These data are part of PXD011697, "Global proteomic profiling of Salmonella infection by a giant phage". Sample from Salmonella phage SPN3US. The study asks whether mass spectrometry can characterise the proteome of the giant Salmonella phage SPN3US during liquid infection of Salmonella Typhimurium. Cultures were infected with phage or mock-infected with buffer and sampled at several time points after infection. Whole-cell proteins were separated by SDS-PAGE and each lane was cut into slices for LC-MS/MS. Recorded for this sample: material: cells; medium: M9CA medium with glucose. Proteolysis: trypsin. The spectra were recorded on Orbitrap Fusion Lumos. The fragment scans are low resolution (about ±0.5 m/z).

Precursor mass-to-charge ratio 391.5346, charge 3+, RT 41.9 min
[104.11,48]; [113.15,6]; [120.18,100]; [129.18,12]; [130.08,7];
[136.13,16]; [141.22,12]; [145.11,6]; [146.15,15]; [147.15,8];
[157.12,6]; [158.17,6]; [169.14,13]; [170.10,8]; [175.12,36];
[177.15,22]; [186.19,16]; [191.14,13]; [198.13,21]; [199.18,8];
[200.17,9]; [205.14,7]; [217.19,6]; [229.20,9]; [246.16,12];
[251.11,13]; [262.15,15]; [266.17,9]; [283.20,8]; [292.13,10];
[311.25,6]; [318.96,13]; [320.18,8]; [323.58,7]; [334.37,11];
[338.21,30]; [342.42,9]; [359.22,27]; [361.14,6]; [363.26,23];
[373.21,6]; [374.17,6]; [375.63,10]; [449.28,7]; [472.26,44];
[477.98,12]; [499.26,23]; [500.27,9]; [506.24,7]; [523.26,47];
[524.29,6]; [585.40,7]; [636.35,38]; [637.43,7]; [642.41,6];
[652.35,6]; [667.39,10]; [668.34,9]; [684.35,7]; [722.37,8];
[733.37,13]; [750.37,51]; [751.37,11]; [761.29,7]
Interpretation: MSGFNLK[Carbamidomethyl]YR - probable
PTMs: carbamidomethylation on K7 | Precursor mass error: +1.0 ppm | Share of listed intensity explained: 51% | Bonds covered: 7 of 8 | Residues the ladder does not order: M1-S2
Marked peaks: y1 175.12, y2 338.21, y3 523.26, y3++ 262.15, y4 636.35, y5 750.37, y5++ 375.63, y5+++ 251.11, y6++ 449.28, y7++ 477.98, y1-H2O 157.12, y3-NH3 506.24, y5-NH3 733.37, a2 191.14, y4++ or y7+++ 318.96, imm. M 104.11, imm. F 120.18, imm. Y 136.13, y3 isotope 524.29, y4 isotope 637.43, y5 isotope 751.37